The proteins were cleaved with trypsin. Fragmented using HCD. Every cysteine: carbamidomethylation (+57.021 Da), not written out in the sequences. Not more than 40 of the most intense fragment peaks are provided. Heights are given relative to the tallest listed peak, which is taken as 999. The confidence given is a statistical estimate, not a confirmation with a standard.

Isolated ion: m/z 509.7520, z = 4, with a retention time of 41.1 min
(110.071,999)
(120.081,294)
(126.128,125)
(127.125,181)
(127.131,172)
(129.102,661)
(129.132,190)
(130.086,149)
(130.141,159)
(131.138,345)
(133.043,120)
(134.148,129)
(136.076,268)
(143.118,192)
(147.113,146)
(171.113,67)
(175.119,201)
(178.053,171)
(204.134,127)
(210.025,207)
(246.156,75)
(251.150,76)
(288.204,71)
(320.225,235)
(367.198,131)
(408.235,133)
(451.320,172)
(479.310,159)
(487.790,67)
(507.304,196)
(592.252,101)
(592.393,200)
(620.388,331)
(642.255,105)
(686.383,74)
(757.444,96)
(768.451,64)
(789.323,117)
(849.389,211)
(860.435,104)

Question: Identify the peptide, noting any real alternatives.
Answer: RPPGVLHCTTKFCDYGK
Assignment confidence: confident
Could also be: none close

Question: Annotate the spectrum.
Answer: 110.071: imm(H), 129.102: y1-H2O, 620.388: b6, 120.081: imm(F), 136.076: imm(Y), 592.393: a6, 507.304: b5, 479.310: a5, 130.086: y1-NH3, 147.113: y1, 408.235: b4, 367.198: y3, 204.134: y2, 133.043: imm(C(cam)), 789.323: y6, 642.255: y5, 757.444: b7, 251.150: internal-LH

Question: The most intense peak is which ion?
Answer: Assignment for m/z 110.071: imm(H), i.e. the immonium ion of histidine.

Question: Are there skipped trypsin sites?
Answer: The peptide has 1, after K11.

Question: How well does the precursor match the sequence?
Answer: That is an error of +1.0 ppm, since the calculated m/z is 509.7515.